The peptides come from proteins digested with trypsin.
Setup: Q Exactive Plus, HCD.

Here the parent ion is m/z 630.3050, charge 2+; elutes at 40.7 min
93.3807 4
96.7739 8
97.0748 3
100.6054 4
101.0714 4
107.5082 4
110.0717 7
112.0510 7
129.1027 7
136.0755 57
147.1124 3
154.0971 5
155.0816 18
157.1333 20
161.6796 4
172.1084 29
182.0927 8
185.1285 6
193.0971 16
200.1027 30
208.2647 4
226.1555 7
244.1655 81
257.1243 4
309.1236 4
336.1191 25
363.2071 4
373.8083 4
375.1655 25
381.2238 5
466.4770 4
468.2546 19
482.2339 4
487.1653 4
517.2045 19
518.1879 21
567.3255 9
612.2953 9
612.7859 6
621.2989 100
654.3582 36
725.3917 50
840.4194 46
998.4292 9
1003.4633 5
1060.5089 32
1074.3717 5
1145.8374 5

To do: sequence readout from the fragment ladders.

Since the precursor at m/z 630.3050 has charge 2+, its neutral mass is 1258.595 Da.

y ions read from the C-terminal end; the starting point is water plus a proton (19.018):
y1 147.1124: +128.0946 = K
y2 244.1655: +97.0531 = P
y3 381.2238: +137.0583 = H
y4 468.2546: +87.0308 = S
y5 567.3255: +99.0709 = V
y6 654.3582: +87.0327 = S
y7 725.3917: +71.0335 = A
y8 840.4194: +115.0277 = D
y10 1060.5089: +220.0895 = possibly G + Y
From the final y ion to the full peptide (MH+): 199.09 = possibly A + Q

We read the b series from the N-terminus, starting from a proton (1.007):
b2 200.1027: +199.0954 = possibly A + Q
b3 257.1243: +57.0216 = G

b 257.1243 plus y 840.4194 differs from the neutral mass plus two protons by 163.07 = Y

These steps get as far as (199.0954 Da)GYDASVSHPK, leaving the gaps open.

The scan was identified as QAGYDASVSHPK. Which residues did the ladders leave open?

Gap 199.0954 -> QA (199.096)
Total: 1258.594 Da calculated, 1258.595 Da from the precursor.

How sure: 0.99
Matched peaks: a1 = 101.0714; immonium H = 110.0717; y1-H2O = 129.1027; immonium Y = 136.0755; y1 = 147.1124; a2 = 172.1084; b2-H2O = 182.0927; b2 = 200.1027; y2-H2O = 226.1555; y2 = 244.1655; b3 = 257.1243; GYD internal = 336.1191; y3 = 381.2238; y4 = 468.2546; b5-H2O = 517.2045; b5-NH3 = 518.1879; y5 = 567.3255; precursor-H2O(2+) = 621.2989; y6 = 654.3582; y7 = 725.3917; y8 = 840.4194; b10-H2O = 998.4292; y10 = 1060.5089